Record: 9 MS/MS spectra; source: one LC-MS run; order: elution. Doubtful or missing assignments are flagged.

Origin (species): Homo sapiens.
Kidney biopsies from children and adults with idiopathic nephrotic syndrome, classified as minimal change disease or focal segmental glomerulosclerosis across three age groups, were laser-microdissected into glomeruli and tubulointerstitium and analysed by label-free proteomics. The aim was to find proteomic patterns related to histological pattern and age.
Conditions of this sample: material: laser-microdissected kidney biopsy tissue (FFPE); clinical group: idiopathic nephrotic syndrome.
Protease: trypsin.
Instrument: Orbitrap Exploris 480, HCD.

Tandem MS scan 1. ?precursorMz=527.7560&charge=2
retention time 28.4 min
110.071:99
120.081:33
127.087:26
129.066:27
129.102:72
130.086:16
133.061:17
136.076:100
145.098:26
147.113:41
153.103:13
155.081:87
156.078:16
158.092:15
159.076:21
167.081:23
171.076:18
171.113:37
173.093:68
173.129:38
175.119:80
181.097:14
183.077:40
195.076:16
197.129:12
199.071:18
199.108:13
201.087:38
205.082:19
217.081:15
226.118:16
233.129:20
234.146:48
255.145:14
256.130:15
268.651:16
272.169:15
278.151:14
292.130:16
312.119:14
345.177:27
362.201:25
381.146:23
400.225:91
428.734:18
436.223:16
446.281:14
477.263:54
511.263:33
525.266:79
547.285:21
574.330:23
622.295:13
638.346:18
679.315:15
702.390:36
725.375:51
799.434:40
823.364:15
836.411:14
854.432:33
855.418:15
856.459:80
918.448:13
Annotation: 129.10 is y1-H2O, 130.09 is y1-NH3, 136.08 is Imm-Y, 147.11 is y1, 173.09 is a2, 183.08 is b2-H2O, 201.09 is b2, 234.15 is y2, 312.12 is b3-H2O, 345.18 is y3-NH3, 362.20 is y3, 525.27 is y4, 638.35 is y5, 725.38 is y6, 836.41 is y7-H2O, 854.43 is y7
Proposed peptide: EAESLYQSK 99%
Formula: C45H71N11O18 | Theoretical neutral mass: 1053.4979 Da | Bond coverage: 7 of 8 | Termini: one end was not made by the enzyme

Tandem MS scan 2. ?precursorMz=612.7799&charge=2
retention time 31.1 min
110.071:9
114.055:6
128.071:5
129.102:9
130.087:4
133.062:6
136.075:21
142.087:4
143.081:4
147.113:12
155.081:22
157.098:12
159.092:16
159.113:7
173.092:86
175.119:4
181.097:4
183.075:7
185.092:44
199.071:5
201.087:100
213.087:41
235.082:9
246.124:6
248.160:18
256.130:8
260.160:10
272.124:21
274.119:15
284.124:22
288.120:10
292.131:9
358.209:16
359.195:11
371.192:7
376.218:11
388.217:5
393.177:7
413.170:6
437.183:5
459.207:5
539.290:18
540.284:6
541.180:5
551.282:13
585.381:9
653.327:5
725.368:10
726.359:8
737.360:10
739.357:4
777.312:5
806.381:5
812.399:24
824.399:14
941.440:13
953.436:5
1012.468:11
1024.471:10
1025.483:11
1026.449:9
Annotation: 129.10 is y1-H2O, 130.09 is y1-NH3, 136.08 is Imm-Y, 147.11 is y1, 159.09 is Imm-W, 185.09 is a2, 213.09 is b2, 248.16 is y2, 256.13 is a3, 284.12 is b3, 288.12 is internal AES, 358.21 is y3-H2O, 359.20 is y3-NH3, 376.22 is y3, 393.18 is internal YQT, 413.17 is b4, 437.18 is internal SWY, 539.29 is y4, 725.37 is y5, 812.40 is y6, 941.44 is y7, 1012.47 is y8
Proposed peptide: T(-h2o)EAESWYQTK 50% or TE(-h2o)AESWYQTK 40%
Localization is not certain.

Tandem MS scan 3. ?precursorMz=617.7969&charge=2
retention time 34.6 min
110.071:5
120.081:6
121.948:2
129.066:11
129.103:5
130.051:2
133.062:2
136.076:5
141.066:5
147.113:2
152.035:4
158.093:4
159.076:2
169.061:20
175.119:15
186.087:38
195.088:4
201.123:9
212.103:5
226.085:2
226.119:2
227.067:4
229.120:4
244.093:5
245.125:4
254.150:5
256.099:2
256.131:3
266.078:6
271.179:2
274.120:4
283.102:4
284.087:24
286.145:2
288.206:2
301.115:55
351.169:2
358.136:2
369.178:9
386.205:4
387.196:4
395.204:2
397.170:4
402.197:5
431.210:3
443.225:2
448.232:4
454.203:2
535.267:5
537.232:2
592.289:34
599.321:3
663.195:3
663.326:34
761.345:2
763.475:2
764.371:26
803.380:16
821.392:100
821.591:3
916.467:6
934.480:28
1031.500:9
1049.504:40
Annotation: 129.07 is internal AG, 141.07 is internal GT-H2O, 158.09 is a2, 159.08 is internal GT, 169.06 is b2-NH3, 175.12 is y1, 186.09 is b2, 201.12 is internal DL-CO, 229.12 is internal DL, 244.09 is internal QD, 271.18 is y2-NH3, 274.12 is internal C(cam)L, 283.10 is b3-H2O, 284.09 is b3-NH3, 288.21 is y2, 301.12 is b3, 397.17 is b4-NH3, 402.20 is y8-H2O++, 431.21 is y3-NH3, 448.23 is y3, 535.27 is y4, 592.29 is y5, 663.33 is y6, 764.37 is y7, 803.38 is y8-H2O, 821.39 is y8, 916.47 is y9-H2O, 934.48 is y9, 1031.50 is y10-H2O, 1049.50 is y10
Proposed peptide: GQDLGTAGSC(cam)LR 99%
Formula: C48H83N17O19S | Theoretical neutral mass: 1233.5772 Da | Bond coverage: 10 of 11 | Termini: one end was not made by the enzyme

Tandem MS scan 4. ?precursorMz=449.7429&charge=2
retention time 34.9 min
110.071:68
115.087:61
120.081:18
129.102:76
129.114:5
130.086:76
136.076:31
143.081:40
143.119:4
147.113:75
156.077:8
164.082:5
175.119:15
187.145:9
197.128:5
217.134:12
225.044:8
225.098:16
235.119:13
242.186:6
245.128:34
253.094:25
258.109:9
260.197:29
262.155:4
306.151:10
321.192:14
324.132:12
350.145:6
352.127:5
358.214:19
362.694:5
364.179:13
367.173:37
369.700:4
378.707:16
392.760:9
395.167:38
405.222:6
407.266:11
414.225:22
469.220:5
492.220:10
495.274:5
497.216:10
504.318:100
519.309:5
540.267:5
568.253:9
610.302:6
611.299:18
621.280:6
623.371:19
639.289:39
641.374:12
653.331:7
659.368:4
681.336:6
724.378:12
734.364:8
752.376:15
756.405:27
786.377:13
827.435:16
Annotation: 110.07 is Imm-H, 115.09 is a2, 120.08 is Imm-F, 129.10 is y1-H2O, 130.09 is y1-NH3, 143.08 is b2, 147.11 is y1, 217.13 is internal PF-CO, 225.10 is internal DH-CO, 235.12 is internal HP, 242.19 is y2-H2O, 245.13 is internal PF, 253.09 is internal DH, 258.11 is b3, 260.20 is y2, 321.19 is y5++, 324.13 is internal ADH, 350.15 is internal DHP, 358.21 is internal PFL, 367.17 is a4, 369.70 is y6-H2O++, 378.71 is y6++, 395.17 is b4, 405.22 is y7-H2O++, 407.27 is y3, 414.23 is y7++, 492.22 is b5, 495.27 is internal HPFL, 497.22 is internal DHPF, 504.32 is y4, 621.28 is b6-H2O, 639.29 is b6, 641.37 is y5, 724.38 is a7, 734.36 is b7-H2O, 752.38 is b7, 756.41 is y6, 827.44 is y7
Proposed peptide: AADHPFLK 99%
Formula: C42H63N11O11 | Theoretical neutral mass: 897.4709 Da | Bond coverage: 7 of 7 | Termini: one end was not made by the enzyme

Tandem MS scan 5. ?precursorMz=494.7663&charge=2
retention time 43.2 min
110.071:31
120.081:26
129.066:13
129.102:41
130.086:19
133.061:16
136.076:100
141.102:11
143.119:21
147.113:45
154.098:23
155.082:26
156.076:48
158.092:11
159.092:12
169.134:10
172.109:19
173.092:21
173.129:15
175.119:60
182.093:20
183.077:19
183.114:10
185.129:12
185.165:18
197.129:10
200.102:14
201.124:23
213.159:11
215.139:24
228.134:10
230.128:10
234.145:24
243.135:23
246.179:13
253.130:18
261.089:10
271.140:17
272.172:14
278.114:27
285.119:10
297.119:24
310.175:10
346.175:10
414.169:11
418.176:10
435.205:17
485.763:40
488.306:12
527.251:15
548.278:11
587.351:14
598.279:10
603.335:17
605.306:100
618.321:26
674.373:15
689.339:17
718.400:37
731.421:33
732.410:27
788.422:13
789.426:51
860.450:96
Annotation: 158.09 is y1-NH3, 172.11 is a2, 175.12 is y1, 182.09 is b2-H2O, 183.08 is b2-NH3, 200.10 is b2, 253.13 is b3-H2O, 271.14 is b3, 418.18 is y3-NH3, 435.21 is y3, 485.76 is prec-H2O++, 548.28 is y4, 605.31 is y5, 718.40 is y6, 789.43 is y7, 860.45 is y8
Proposed peptide: QAALGLMER 99%
Formula: C41H73N13O13S | Theoretical neutral mass: 987.5172 Da | Bond coverage: 7 of 8 | Termini: one end was not made by the enzyme

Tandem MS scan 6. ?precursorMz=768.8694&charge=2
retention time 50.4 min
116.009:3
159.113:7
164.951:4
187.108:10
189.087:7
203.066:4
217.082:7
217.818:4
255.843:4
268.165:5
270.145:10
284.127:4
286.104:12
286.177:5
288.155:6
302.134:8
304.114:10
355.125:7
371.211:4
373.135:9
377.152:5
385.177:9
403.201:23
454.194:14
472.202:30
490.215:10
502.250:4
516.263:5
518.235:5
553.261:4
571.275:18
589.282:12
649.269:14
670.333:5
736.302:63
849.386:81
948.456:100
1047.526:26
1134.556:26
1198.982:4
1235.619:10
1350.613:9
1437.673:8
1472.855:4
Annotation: 159.11 is a2, 187.11 is b2, 189.09 is internal TS, 203.07 is internal SD, 217.08 is internal DT, 268.17 is internal SVV-H2O, 270.15 is internal TSV-H2O, 284.13 is b3-H2O, 286.10 is internal SDT-H2O, 286.18 is internal SVV, 288.16 is internal TSV, 302.13 is b3, 304.11 is internal SDT, 385.18 is b4-H2O, 403.20 is y3, 472.20 is b5-H2O, 490.22 is b5, 518.24 is y4, 571.28 is b6-H2O, 589.28 is b6, 649.27 is y5, 670.33 is b7-H2O, 736.30 is y6, 849.39 is y7, 948.46 is y8, 1047.53 is y9, 1134.56 is b11, 1235.62 is y11, 1350.61 is y12, 1437.67 is y13
Proposed peptide: VSDTSVVLSMDNNR 99%
Formula: C61H105N19O25S | Theoretical neutral mass: 1535.7250 Da | Bond coverage: 10 of 13 | Termini: one end was not made by the enzyme

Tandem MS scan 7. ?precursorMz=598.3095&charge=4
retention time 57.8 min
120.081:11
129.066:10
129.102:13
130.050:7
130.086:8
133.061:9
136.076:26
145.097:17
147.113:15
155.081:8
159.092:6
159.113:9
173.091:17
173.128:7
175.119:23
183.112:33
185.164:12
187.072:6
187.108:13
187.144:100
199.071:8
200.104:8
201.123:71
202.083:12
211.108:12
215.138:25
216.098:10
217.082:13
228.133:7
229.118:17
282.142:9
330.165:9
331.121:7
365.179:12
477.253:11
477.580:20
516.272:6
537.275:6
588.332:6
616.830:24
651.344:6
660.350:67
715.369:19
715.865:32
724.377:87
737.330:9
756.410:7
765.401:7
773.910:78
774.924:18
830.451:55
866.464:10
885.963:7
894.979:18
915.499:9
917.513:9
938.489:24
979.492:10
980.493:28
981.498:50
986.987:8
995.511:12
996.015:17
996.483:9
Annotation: 145.10 is internal AT-CO, 155.08 is internal AT-H2O, 173.09 is internal AT, 175.12 is y1, 199.07 is internal SE-H2O, 201.12 is a2, 202.08 is internal NS, 211.11 is b2-H2O, 216.10 is internal TN, 217.08 is internal SE, 228.13 is internal VQ, 229.12 is b2, 282.14 is b3-H2O, 330.17 is internal SEL, 331.12 is internal NSE, 516.27 is y13+++, 588.33 is y9++, 616.83 is y10++, 651.34 is y11-H2O++, 660.35 is y11++, 715.37 is y12-H2O++, 715.87 is y12-NH3++, 724.38 is y12++, 765.40 is y13-NH3++, 773.91 is y13++, 830.45 is y14++, 885.96 is y15-H2O++, 894.98 is y15++, 938.49 is y16++, 986.99 is y17-NH3++, 995.51 is y17++, 996.02 is y17++ M+1
Proposed peptide: EVATNSELVQSGK(cm)SEISELRR 65%

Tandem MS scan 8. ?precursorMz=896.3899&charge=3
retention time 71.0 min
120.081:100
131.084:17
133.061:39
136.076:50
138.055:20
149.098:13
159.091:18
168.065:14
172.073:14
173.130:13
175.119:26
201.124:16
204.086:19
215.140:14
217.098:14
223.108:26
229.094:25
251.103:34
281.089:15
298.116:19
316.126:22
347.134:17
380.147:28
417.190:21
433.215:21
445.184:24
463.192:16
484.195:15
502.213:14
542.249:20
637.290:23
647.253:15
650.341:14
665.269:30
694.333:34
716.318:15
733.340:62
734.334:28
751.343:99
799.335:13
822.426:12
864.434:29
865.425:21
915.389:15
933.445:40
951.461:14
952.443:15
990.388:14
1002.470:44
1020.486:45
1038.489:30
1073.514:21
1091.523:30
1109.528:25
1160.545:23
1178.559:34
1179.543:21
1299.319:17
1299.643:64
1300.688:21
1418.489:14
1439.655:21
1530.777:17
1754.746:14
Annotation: -
Proposed peptide: no reliable match

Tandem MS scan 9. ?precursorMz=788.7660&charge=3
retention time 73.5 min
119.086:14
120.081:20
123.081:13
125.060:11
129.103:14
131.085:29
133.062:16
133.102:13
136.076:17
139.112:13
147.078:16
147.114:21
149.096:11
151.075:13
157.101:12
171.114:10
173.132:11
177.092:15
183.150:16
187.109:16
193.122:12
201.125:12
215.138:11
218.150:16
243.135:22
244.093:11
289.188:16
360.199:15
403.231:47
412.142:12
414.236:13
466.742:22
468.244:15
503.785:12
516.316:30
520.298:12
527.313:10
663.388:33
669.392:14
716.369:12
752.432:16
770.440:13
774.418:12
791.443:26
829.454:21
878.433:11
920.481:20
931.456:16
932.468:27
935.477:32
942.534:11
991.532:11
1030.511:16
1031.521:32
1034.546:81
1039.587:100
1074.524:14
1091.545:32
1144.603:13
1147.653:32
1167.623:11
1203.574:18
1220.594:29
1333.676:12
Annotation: 360.20 is y3, 414.24 is b3, 520.30 is y9++, 527.31 is b4, 669.39 is b6, 716.37 is y6, 752.43 is b7-H2O, 770.44 is b7, 829.45 is y7, 942.53 is y8, 1039.59 is y9
Proposed peptide: NK(cm)IIAATIENAQPILQIDNAR 35%